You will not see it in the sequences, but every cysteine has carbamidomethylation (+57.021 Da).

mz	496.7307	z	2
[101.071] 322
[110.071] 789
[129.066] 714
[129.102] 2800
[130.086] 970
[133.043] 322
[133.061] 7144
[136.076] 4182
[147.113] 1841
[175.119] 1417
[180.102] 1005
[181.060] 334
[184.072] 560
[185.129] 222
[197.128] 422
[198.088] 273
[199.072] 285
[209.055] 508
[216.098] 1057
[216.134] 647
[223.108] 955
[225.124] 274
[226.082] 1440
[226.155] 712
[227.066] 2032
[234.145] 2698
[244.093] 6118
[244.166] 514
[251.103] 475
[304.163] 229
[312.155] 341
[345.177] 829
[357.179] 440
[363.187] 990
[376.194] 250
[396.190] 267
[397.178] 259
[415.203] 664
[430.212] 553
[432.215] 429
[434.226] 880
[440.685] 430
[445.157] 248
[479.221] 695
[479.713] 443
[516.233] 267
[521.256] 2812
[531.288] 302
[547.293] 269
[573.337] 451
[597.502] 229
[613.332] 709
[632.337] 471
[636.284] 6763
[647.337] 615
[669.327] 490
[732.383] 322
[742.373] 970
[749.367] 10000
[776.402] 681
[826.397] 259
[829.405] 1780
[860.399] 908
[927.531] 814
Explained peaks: 749.37 (y7), 636.28 (y6), 244.09 (b2), 521.26 (y5), 129.10 (y1-H2O), 234.15 (y2), 227.07 (b2-NH3), 147.11 (y1), 226.08 (b2-H2O), 216.10 (a2), 363.19 (y3), 130.09 (y1-NH3), 860.40 (y8-NH3), 434.23 (y4), 345.18 (y3-H2O), 216.13 (y2-H2O), 430.21 (y8-H2O^2), 357.18 (b3), 101.07 (imm. Q)
First choice: DQLDSAESK - firm, 99%
Mods: none | Chemical formula: C39H65N11O19 | Calculated mass: 991.4458 Da | Precursor error: +1.0 ppm | Bonds covered: 7 of 8 | Order not shown by the fragments: D1-Q2

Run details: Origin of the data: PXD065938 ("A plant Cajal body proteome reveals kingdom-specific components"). The sample originates from Nicotiana benthamiana. Experimental condition: material: leaf nuclear fractions and isolated Cajal bodies; extract: fluorescence-activated sorted nuclei and particles, crosslink reversed; method: label-free, Orbitrap Exploris 480, top20 HCD; pooled peak list. Digestion enzyme: trypsin. Note that fragments of known charge are reported as if singly charged.